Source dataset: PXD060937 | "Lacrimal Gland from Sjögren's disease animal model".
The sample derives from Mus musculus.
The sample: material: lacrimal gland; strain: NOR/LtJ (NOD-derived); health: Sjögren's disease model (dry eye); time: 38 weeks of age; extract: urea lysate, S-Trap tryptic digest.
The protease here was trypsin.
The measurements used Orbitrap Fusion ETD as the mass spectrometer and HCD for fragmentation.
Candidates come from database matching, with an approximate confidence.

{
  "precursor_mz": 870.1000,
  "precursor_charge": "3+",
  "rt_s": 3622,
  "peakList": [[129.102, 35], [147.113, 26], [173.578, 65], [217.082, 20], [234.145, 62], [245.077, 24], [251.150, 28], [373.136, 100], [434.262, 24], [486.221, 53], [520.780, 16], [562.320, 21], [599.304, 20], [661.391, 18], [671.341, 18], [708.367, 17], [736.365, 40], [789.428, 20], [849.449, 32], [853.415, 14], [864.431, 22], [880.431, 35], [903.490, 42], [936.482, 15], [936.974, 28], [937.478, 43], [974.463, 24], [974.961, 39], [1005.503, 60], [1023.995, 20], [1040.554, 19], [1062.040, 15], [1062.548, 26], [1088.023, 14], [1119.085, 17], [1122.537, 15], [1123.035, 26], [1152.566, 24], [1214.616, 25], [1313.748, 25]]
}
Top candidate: DEQLLHLSSELESSHNQVQSISK (almost certain, 99%)
Formula: C109H178N32O42
Protein match: Golgb1 protein (Golgb1, B2RWW2)
Position in protein: 2793-2815
Observed mass: 2607.278 Da
Residues the ladder does not order: D1-E2, S9-E10, L11-E12, N16-Q17, S20-I21
Peak annotations:
| m/z | ion |
|---|---|
| 373.136 | b3 |
| 234.145 | y2 |
| 1005.503 | y18++ |
| 486.221 | b4 |
| 937.478 | y17++ M+1 |
| 903.490 | y8 |
| 736.365 | b6 |
| 974.961 | b17++ M+1 |
| 129.102 | y1-H2O |
| 880.431 | y16++ |
| 849.449 | b7 |
| 251.150 | internal-LH |
| 936.974 | y17++ |
| 147.113 | y1 |
| 1123.035 | b20-NH3++ |
| 1062.548 | y19++ M+1 |
| 1214.616 | y11 |
| 1152.566 | b10 |
| 974.463 | b17++ |
| 434.262 | y4 |
| 245.077 | b2 |
| 864.431 | precursor-NH3+++ |
| 562.320 | y5 |
| 599.304 | b5 |
| 1023.995 | b18++ |
| 217.082 | a2 |
| 1040.554 | y9 |
| 661.391 | y6 |
| 708.367 | a6 |
| 520.780 | y9++ |
| 1122.537 | b20-H2O++ |
| 936.482 | b8 |
| 1062.040 | y19++ |
| 853.415 | b15++ |
| 1088.023 | b19++ |